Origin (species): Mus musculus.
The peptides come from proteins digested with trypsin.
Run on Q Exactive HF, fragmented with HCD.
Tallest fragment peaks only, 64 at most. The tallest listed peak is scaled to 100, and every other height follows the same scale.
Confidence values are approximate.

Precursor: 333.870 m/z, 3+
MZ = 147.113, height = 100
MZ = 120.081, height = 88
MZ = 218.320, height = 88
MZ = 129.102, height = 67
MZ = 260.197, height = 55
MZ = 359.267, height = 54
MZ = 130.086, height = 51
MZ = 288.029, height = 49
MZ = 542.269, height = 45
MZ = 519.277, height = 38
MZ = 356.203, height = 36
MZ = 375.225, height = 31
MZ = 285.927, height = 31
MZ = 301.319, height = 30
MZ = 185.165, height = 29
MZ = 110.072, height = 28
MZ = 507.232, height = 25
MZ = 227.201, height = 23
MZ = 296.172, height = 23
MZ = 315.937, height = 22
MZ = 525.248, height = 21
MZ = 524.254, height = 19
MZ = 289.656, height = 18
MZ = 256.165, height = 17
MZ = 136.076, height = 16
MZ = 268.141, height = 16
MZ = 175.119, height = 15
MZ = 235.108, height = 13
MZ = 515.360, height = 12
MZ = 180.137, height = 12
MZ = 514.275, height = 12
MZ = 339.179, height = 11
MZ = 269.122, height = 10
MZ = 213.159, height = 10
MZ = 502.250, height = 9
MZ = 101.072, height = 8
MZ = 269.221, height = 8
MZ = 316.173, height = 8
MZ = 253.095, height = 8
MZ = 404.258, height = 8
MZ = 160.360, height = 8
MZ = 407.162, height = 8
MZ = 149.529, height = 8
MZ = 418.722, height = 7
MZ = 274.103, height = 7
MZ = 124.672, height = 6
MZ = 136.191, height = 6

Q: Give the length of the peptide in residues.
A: The peptide has 9 residues.

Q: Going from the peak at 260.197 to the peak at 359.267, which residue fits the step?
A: gap=99.070; residue=valine (V); residue mass=99.068

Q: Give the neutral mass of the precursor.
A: By the relation M = (m/z − 1.00728) × 3, M is 998.588 Da.

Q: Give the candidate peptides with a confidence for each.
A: ERAQGVVLK - 99%

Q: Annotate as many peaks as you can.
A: 147.113 y1; 129.102 y1-H2O; 260.197 y2; 359.267 y3; 130.086 y1-NH3; 542.269 b5; 356.203 internal-RAQ; 525.248 b5-NH3; 524.254 b5-H2O; 256.165 internal-GVV; 268.141 b2-H2O; 515.360 y5; 180.137 y3 2+; 514.275 a5; 339.179 b3-H2O; 269.122 b2-NH3; 101.072 Q immonium

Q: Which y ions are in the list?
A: y1, y2, y3 and y5.